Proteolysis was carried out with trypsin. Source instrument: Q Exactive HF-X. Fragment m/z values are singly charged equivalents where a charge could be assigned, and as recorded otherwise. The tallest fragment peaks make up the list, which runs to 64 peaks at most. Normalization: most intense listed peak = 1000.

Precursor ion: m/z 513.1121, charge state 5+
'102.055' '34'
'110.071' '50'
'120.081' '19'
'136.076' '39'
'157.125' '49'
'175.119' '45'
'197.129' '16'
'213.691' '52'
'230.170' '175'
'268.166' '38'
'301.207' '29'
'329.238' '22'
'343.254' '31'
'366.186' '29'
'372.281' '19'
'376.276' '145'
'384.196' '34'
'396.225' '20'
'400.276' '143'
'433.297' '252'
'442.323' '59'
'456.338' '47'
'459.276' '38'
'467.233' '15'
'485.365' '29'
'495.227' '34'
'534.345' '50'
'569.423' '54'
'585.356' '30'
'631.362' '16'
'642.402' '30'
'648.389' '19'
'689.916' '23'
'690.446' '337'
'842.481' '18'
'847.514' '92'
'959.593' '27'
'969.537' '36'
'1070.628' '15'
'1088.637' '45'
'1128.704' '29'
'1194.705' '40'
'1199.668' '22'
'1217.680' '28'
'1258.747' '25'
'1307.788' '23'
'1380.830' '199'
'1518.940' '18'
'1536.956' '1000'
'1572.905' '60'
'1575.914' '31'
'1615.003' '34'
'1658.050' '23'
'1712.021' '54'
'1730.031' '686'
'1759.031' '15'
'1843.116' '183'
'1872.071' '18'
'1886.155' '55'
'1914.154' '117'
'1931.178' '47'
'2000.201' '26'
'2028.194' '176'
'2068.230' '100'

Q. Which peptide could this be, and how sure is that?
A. [+229.1629]-AVLEEK[+229.1629]EK[+229.1629]DLANTGK[+229.1629]
Confidence: 99%

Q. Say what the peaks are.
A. {"376.276": "y1 +K[+229.1629]", "433.297": "y2 +G", "534.345": "y3 +T", "648.389": "y4 +N", "301.207": "b1 +[+229.1629]-A", "400.276": "b2 +V", "642.402": "b4 +LE", "1128.704": "b6 +EK[+229.1629]", "1615.003": "b8 +EK[+229.1629]", "1730.031": "b9 +D", "1843.116": "b10 +L", "1914.154": "b11 +A", "2028.194": "b12 +N", "631.362": "y4-NH3", "1712.021": "b9-H2O", "372.281": "a2", "485.365": "a3", "1886.155": "a11", "2000.201": "a12", "959.593": "internal K[+229.1629]EK[+229.1629]D", "102.055": "immonium E", "230.170": "whole tag"}